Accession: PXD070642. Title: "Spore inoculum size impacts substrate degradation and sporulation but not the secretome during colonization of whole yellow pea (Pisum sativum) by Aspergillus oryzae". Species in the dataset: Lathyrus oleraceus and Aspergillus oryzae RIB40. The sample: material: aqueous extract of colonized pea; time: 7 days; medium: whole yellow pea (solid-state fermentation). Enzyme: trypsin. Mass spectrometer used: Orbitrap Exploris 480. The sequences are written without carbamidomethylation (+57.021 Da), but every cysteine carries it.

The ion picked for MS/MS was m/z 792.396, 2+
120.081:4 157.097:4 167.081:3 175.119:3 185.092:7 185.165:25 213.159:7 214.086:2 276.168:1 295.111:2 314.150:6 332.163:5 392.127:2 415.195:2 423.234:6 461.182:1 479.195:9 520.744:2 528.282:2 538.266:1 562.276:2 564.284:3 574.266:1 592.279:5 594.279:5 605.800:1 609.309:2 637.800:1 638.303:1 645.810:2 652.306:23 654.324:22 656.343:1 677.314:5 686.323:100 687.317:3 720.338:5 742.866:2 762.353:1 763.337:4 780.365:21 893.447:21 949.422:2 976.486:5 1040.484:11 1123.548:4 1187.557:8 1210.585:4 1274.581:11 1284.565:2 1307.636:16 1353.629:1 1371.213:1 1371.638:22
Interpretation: VIPSFM[Oxidation]LQGGDFTR [0.99]
Elemental formula: C71H110N18O21S | Matched intensity: 94% | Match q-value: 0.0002 | Taxon: Aspergillus oryzae | Precursor neutral mass: 1582.777 Da | Order not fixed by the main ion series: none
Labelled peaks: 175.119 y1; 276.168 y2; 423.234 y3; 538.266 y4; 652.306 y6; 780.365 y7; 893.447 y8; 1040.484 y9; 520.744 y9 2+; 1187.557 y10; 594.279 y10 2+; 1274.581 y11; 637.800 y11 2+; 1371.638 y12; 686.323 y12 2+; 742.866 y13 2+; 213.159 b2; 762.353 y7-H2O; 763.337 y7-NH3; 976.486 y9-CH4SO; 1123.548 y10-CH4SO; 1210.585 y11-CH4SO; 605.800 y11-CH4SO 2+; 1307.636 y12-CH4SO; 1353.629 y12-H2O; 654.324 y12-CH4SO 2+; 677.314 y12-H2O 2+; 185.165 a2; 157.097 int PS-CO; 167.081 int PS-H2O; 185.092 int PS; 295.111 int FM[Oxidation]; 314.150 int PSF-H2O; 332.163 int PSF; 479.195 int PSFM[Oxidation]; 592.279 int PSFM[Oxidation]L; 720.338 int PSFM[Oxidation]LQ; 120.081 F immonium; 638.303 y11 2+ M+1